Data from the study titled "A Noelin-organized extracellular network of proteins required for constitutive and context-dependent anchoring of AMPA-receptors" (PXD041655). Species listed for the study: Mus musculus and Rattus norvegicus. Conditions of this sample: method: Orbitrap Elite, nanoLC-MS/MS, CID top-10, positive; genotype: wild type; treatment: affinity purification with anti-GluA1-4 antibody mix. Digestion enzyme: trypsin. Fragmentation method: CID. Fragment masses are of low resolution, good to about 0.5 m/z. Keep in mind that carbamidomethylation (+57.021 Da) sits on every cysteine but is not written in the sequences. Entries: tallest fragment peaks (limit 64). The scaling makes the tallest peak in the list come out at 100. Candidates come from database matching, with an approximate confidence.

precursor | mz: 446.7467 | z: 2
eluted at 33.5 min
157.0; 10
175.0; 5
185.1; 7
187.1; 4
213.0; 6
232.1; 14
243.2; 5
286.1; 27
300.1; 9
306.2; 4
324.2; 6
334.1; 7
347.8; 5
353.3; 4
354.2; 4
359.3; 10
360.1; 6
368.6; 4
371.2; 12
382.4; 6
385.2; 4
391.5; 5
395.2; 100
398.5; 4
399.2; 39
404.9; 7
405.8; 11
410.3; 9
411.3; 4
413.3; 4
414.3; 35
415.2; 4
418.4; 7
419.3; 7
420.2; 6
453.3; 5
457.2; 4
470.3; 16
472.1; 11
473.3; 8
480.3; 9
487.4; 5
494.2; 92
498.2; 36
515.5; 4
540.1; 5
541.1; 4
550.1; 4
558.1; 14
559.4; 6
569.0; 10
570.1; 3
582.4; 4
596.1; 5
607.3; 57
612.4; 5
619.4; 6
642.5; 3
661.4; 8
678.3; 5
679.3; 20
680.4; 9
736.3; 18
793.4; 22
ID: EGVLYVGR [0.50]; EGVLVYGR [0.45]
The peaks leave doubt about the order of one residue pair.
Assigned peaks under the best match: 175.0 y_1 | 187.1 b_2 | 232.1 y_2 | 286.1 b_3 | 371.2 a_4 | 399.2 b_4 | 494.2 y_4 | 607.3 y_5 | 661.4 b_6